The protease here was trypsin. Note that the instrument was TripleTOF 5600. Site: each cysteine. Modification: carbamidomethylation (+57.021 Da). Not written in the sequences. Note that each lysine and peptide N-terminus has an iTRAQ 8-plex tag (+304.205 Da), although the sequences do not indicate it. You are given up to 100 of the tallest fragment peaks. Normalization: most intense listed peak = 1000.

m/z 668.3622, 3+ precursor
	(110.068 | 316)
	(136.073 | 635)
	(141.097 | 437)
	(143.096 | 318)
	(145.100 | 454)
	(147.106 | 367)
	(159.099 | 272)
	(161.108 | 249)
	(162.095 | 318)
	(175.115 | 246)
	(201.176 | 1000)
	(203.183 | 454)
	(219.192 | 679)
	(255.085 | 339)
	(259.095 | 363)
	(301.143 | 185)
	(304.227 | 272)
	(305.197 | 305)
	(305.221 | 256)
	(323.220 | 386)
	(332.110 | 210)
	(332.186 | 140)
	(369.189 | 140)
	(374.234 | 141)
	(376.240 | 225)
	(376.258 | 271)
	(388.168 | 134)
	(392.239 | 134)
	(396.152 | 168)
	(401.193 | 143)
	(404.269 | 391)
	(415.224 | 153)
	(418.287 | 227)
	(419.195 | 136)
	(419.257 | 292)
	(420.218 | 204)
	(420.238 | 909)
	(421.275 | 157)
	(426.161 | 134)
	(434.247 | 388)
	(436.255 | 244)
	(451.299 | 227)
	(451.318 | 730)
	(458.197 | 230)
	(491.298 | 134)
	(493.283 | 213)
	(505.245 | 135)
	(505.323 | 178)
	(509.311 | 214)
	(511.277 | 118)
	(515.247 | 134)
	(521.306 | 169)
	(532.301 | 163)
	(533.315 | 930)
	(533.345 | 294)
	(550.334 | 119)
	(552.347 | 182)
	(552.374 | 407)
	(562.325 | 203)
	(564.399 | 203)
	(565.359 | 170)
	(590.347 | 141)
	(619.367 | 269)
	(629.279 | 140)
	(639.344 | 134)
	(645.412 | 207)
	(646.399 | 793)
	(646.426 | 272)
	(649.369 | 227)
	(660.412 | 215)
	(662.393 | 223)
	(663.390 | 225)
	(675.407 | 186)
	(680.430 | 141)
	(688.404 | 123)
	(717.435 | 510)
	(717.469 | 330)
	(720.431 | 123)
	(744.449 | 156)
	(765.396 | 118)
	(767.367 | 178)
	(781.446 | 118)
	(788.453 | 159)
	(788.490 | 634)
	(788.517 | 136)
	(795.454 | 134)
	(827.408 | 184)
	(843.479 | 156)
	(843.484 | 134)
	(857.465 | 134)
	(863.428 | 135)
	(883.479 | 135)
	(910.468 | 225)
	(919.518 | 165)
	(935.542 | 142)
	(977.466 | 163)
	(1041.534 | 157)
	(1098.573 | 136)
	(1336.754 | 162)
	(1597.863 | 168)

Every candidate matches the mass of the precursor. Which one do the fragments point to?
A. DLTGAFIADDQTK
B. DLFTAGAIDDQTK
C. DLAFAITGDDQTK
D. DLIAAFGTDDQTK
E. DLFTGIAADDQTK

D (DLIAAFGTDDQTK). Totals of matched b and y ions: 7 for A, 8 for B, 8 for C, 11 for D and 8 for E.

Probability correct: 0.99
Peak identities: 451.318 = y1; 552.374 = y2; 680.430 = y3; 795.454 = y4; 910.468 = y5; 420.238 = b1; 533.315 = b2; 646.399 = b3; 717.435 = b4; 788.490 = b5; 935.542 = b6; 663.390 = y3-NH3; 392.239 = a1; 505.323 = a2; 332.110 = int(TDD)